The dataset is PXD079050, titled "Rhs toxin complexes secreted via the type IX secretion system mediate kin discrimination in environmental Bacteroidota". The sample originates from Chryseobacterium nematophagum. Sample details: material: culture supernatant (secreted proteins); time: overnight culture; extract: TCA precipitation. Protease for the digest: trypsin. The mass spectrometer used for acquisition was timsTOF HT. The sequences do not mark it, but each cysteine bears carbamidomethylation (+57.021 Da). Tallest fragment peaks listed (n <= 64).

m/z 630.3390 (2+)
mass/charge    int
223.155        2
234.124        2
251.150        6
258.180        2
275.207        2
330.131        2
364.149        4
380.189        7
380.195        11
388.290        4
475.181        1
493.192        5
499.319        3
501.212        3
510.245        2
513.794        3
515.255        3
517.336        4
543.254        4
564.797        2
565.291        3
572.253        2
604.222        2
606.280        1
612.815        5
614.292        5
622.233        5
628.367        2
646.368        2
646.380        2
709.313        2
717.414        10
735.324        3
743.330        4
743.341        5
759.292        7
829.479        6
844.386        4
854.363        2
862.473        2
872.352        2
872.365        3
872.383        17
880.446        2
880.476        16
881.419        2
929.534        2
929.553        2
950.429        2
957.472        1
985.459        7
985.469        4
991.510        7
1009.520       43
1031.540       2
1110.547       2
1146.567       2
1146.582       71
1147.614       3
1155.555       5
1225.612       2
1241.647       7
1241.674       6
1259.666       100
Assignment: LHEYAEEIKK
Match confidence: 99%
Modifications: none; Mass error: +6.1 ppm; Share of listed intensity explained: 77%; Cleavages seen: 8 of 9; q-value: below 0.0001; From protein: Uridylate kinase (pyrH, A0A3M7TFI6); Precursor neutral mass: 1258.663 Da
Peak labels:
1259.666 precursor
1146.582 y9
1009.520 y8
872.383 b7
880.476 y7
380.195 b3
717.414 y6
985.459 b8
991.510 y8-H2O
251.150 b2
493.192 int(EYAE)
614.292 b5
743.341 b6
517.336 y4
388.290 y3
543.254 b4
844.386 a7
364.149 int(EYA)
565.291 y9-NH3++
501.212 int(HEYA)
499.319 y4-H2O
854.363 b7-H2O
275.207 y2
564.797 y9-H2O++
330.131 int(AEE)
258.180 y2-NH3
646.380 y5
862.473 y7-H2O
223.155 a2
628.367 y5-H2O
957.472 a8